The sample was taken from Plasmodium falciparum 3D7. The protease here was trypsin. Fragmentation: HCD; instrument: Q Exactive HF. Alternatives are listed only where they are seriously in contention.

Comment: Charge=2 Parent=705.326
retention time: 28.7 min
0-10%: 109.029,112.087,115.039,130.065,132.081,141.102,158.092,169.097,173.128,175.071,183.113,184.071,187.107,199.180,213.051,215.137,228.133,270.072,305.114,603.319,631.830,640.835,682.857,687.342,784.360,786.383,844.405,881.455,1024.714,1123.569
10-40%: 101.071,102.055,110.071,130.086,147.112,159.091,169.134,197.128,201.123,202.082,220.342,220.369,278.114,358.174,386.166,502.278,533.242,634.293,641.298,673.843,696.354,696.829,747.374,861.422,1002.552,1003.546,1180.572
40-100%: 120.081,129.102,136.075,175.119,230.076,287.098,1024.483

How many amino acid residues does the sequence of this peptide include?
It contains 12 residues.

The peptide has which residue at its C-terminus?
Arginine, symbol R.

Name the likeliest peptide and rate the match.
NDGVYNITGWDR (secure, 99%)

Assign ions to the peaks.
[(112.087, "R-NH3 immonium"), (136.075, "Y immonium"), (158.092, "y1-NH3"), (159.091, "W immonium"), (175.119, "y1"), (197.128, "IT-H2O internal"), (202.082, "a2"), (213.051, "b2-NH3"), (215.137, "IT internal"), (228.133, "NI internal"), (230.076, "b2"), (270.072, "b3-NH3"), (278.114, "YN internal"), (287.098, "b3"), (358.174, "a4"), (386.166, "b4"), (533.242, "y4"), (634.293, "y5"), (747.374, "y6"), (861.422, "y7"), (1024.483, "y8"), (1180.572, "y10")]